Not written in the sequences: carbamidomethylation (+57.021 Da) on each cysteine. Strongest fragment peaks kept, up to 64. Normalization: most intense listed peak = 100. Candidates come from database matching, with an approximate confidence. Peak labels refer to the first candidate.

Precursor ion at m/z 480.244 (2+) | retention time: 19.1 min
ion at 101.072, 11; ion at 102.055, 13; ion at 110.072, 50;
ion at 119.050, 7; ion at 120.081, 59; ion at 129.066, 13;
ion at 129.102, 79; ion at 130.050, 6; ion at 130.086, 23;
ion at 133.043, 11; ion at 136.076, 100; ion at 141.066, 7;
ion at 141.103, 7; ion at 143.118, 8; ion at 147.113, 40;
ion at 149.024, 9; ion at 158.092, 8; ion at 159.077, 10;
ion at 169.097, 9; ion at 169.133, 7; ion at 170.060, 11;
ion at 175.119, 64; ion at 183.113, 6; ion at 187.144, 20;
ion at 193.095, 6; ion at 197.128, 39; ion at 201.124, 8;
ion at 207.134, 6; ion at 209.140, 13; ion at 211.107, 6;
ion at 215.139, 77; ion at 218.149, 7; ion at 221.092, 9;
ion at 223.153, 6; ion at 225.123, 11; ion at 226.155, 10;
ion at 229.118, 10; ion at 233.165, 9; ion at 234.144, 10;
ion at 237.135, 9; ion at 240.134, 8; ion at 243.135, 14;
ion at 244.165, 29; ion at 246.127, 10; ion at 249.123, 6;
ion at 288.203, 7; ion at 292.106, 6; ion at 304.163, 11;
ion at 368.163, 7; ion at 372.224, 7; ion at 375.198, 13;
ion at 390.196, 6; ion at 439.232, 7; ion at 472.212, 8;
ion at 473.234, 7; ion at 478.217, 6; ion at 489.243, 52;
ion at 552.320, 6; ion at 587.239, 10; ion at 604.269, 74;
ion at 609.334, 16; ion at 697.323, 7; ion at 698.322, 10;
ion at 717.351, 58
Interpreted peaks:
a1+ 102.055
y1-NH3+ 158.092
y1+ 175.119
a2+ 215.139
b2-H2O+ 225.123
b2+ 243.135
y2+ 304.163
y3+ 375.198
y4-NH3+ 472.212
y4+ 489.243
y5-NH3+ 587.239
y5+ 604.269
y6+ 717.351
Hits:
* ELLDNAER, confident
Modified residues: none
Elemental formula: C39H66N12O16
Theoretical neutral mass: 958.4720 Da
Bond coverage: 6 of 7
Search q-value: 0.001
Protein's organism: Salmo salar
Precursor neutral mass: 958.473 Da

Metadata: The sample material stems from Salmo salar. The sample: material: blood serum. The digestion used trypsin. The mass spectrometer used was Q Exactive, with HCD as the fragmentation method.